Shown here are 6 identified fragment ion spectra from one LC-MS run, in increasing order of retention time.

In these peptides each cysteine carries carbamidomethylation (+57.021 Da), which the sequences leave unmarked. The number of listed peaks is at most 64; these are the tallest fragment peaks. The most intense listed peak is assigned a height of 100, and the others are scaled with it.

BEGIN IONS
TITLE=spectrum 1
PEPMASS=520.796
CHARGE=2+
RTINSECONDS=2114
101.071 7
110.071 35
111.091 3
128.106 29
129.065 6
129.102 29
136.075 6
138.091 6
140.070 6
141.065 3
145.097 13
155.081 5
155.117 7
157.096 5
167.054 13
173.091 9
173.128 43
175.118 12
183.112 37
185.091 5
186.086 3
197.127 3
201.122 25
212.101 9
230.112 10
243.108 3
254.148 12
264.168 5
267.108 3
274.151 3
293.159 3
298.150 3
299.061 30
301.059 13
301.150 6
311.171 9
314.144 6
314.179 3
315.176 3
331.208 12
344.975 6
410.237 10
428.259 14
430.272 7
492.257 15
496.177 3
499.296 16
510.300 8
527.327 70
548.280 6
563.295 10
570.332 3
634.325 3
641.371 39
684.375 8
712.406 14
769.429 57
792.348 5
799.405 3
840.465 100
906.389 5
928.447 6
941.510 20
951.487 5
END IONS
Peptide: VTAGANPVGVR, probability 99%
Theoretical neutral mass: 1039.5774 Da; Explained intensity: 67%; Observed mass: 1039.577 Da
Peak labels:
m/z 101.071: int. AG-CO
m/z 129.065: int. AG
m/z 129.102: int. VG-CO
m/z 145.097: int. TA-CO
m/z 155.081: int. TA-H2O
m/z 157.096: int. VG
m/z 173.091: int. TA
m/z 173.128: a2
m/z 175.118: y1
m/z 183.112: b2-H2O
m/z 186.086: int. AN
m/z 197.127: int. PV
m/z 201.122: b2
m/z 212.101: int. NP
m/z 230.112: int. TAG
m/z 243.108: int. GAN
m/z 254.148: b3-H2O
m/z 264.168: y5++
m/z 301.150: int. TAGA
m/z 311.171: b4-H2O
m/z 314.144: int. AGAN
m/z 314.179: y3-NH3
m/z 331.208: y3
m/z 430.272: y4
m/z 510.300: y5-NH3
m/z 527.327: y5
m/z 641.371: y6
m/z 712.406: y7
m/z 769.429: y8
m/z 840.465: y9
m/z 941.510: y10

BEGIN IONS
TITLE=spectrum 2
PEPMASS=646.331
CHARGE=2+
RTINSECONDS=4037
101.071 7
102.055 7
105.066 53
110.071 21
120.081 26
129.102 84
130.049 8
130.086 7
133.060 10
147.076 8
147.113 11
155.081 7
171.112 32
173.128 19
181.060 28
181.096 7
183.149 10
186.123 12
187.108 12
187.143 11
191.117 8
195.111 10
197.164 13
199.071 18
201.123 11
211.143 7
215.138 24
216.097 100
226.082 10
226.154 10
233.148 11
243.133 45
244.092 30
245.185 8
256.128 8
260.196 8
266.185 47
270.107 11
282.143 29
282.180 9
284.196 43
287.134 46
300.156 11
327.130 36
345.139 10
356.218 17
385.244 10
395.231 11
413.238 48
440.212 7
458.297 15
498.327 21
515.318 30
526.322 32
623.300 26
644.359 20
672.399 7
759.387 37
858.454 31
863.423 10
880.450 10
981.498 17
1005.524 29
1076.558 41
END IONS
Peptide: SQAFVDEGPTLK, probability 99%
Theoretical neutral mass: 1290.6456 Da; Explained intensity: 39%; Observed mass: 1290.647 Da
Peak labels:
m/z 101.071: imm. Q
m/z 102.055: imm. E
m/z 120.081: imm. F
m/z 129.102: y1-H2O
m/z 130.086: y1-NH3
m/z 147.113: y1
m/z 199.071: b2-NH3
m/z 216.097: b2
m/z 256.128: int. GPT
m/z 260.196: y2
m/z 270.107: b3-NH3
m/z 287.134: b3
m/z 458.297: y4
m/z 515.318: y5
m/z 644.359: y6
m/z 759.387: y7
m/z 858.454: y8
m/z 1005.524: y9
m/z 1076.558: y10

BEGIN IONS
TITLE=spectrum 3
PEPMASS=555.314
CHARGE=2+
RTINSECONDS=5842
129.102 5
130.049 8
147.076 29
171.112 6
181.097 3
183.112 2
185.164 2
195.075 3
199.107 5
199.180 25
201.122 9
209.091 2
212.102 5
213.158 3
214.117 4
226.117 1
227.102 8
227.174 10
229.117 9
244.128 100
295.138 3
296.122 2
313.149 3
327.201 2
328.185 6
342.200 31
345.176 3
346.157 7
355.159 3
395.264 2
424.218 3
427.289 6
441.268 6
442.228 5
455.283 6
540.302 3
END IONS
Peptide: LIDIVNPTPQ, probability 99%
Theoretical neutral mass: 1108.6128 Da; Explained intensity: 91%; Observed mass: 1108.613 Da
Peak labels:
m/z 130.049: y1-NH3
m/z 147.076: y1
m/z 171.112: int. PT-CO
m/z 181.097: int. PT-H2O
m/z 185.164: int. IV-CO
m/z 199.107: int. PT
m/z 199.180: a2
m/z 201.122: int. ID-CO
m/z 212.102: int. NP
m/z 213.158: int. IV
m/z 214.117: int. VN
m/z 226.117: y2-H2O
m/z 227.102: y2-NH3
m/z 227.174: b2
m/z 229.117: int. ID
m/z 244.128: y2
m/z 295.138: int. NPT-H2O
m/z 313.149: int. NPT
m/z 327.201: int. IVN
m/z 328.185: int. DIV
m/z 342.200: b3
m/z 345.176: y3
m/z 424.218: y4-H2O
m/z 427.289: a4
m/z 441.268: int. IDIV
m/z 442.228: y4
m/z 455.283: b4

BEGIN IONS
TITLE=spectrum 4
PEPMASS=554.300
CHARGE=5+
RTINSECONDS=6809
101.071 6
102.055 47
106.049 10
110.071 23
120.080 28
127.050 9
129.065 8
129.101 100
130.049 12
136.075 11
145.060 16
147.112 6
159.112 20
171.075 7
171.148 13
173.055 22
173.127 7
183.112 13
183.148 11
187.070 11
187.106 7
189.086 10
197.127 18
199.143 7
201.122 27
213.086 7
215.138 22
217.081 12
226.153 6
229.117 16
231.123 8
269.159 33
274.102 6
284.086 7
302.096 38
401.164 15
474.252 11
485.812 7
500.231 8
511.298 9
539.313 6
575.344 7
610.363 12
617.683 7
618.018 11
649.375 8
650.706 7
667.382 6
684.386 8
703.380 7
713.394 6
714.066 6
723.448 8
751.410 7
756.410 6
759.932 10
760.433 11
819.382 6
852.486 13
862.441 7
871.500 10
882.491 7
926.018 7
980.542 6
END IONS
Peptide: DGEVVETSVGFKPKEALQELVNKHL via the M+1 peak, probability 99%
Theoretical neutral mass: 2765.4600 Da; Explained intensity: 45%; Observed mass: 2766.464 Da (M+1 peak)
Peak labels:
m/z 101.071: imm. Q
m/z 102.055: imm. E
m/z 110.071: imm. H
m/z 120.080: imm. F
m/z 145.060: a2
m/z 173.055: b2
m/z 269.159: y2
m/z 274.102: a3
m/z 284.086: b3-H2O
m/z 302.096: b3
m/z 401.164: b4
m/z 500.231: b5
m/z 511.298: y4
m/z 539.313: int. PKEAL
m/z 610.363: y5
m/z 617.683: y16+++
m/z 618.018: y16+++ isotope
m/z 650.706: y17+++
m/z 713.394: y19+++
m/z 723.448: y6
m/z 751.410: y13-NH3++
m/z 756.410: y20+++
m/z 759.932: y13++
m/z 760.433: y13++ isotope
m/z 852.486: y7
m/z 926.018: y16++
m/z 980.542: y8

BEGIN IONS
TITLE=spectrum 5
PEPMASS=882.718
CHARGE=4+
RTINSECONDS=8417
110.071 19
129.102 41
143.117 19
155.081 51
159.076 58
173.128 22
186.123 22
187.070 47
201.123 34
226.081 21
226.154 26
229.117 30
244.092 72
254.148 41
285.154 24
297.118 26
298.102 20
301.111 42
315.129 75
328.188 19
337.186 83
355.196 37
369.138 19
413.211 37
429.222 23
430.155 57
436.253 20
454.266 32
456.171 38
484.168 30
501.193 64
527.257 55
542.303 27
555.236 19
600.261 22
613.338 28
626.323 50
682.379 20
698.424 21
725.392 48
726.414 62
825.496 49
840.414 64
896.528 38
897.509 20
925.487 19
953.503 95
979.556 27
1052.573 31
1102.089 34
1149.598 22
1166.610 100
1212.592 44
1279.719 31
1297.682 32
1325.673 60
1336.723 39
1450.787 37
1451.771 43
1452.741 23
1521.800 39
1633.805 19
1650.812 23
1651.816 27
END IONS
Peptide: DANEAVALSARNIPGVTVVEANGINVLDVVNHEK, probability 99%
Theoretical neutral mass: 3526.8380 Da; Explained intensity: 70%; Observed mass: 3526.843 Da
Peak labels:
m/z 110.071: imm. H
m/z 129.102: y1-H2O
m/z 155.081: int. PG
m/z 159.076: a2
m/z 173.128: int. LS-CO
m/z 187.070: b2
m/z 201.123: int. LS
m/z 226.081: int. NE-H2O
m/z 229.117: int. VE
m/z 244.092: int. NE
m/z 254.148: int. PGV
m/z 285.154: int. NGI
m/z 297.118: int. ANE-H2O
m/z 301.111: b3
m/z 315.129: int. ANE
m/z 328.188: int. VVE
m/z 355.196: int. PGVT
m/z 413.211: y3
m/z 429.222: int. SARN
m/z 430.155: b4
m/z 454.266: int. PGVTV
m/z 484.168: b5-NH3
m/z 501.193: b5
m/z 527.257: y4
m/z 600.261: b6
m/z 626.323: y5
m/z 725.392: y6
m/z 840.414: y7
m/z 953.503: y8
m/z 1052.573: y9
m/z 1102.089: y21++
m/z 1149.598: y10-NH3
m/z 1166.610: y10
m/z 1212.592: b12
m/z 1297.682: a13
m/z 1325.673: b13
m/z 1336.723: y12
m/z 1451.771: b29++
m/z 1521.800: y14
m/z 1633.805: y15-NH3

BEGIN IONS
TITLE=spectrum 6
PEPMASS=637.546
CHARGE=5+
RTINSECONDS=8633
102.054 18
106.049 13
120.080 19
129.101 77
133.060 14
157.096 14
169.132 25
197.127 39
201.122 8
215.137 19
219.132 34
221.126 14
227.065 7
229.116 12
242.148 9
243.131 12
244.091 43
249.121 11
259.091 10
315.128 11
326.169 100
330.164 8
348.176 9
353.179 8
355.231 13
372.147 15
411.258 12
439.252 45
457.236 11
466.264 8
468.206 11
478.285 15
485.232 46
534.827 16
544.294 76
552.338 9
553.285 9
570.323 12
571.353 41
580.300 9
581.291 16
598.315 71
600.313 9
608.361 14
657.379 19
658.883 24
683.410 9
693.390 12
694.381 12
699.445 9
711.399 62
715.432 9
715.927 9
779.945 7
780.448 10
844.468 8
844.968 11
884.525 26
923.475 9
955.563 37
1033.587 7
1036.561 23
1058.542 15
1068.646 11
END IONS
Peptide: GVGDAVQNAKAIDSAVEELTFIAGQKPVVTR, probability 90%
Theoretical neutral mass: 3182.6935 Da; Explained intensity: 32%; Observed mass: 3182.694 Da
Peak labels:
m/z 102.054: imm. E
m/z 120.080: imm. F
m/z 129.101: a2
m/z 157.096: b2
m/z 242.148: int. IAG
m/z 244.091: int. GDA
m/z 478.285: y9++
m/z 534.827: y10++
m/z 571.353: y5
m/z 608.361: y11++
m/z 658.883: y12++
m/z 699.445: y6
m/z 715.432: y13++
m/z 779.945: y14++
m/z 780.448: y14++ isotope
m/z 844.468: y15++
m/z 844.968: y15++ isotope
m/z 884.525: y8
m/z 955.563: y9
m/z 1068.646: y10

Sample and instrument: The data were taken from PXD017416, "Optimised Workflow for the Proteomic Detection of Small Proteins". Organism(s): Bacillus subtilis subsp. subtilis str. 168. Experimental condition: strain: 168 trp+; material: cells (intracellular proteins); extract: Lys-C digest; method: Q Exactive, HCD. Ion dissociation was performed by HCD.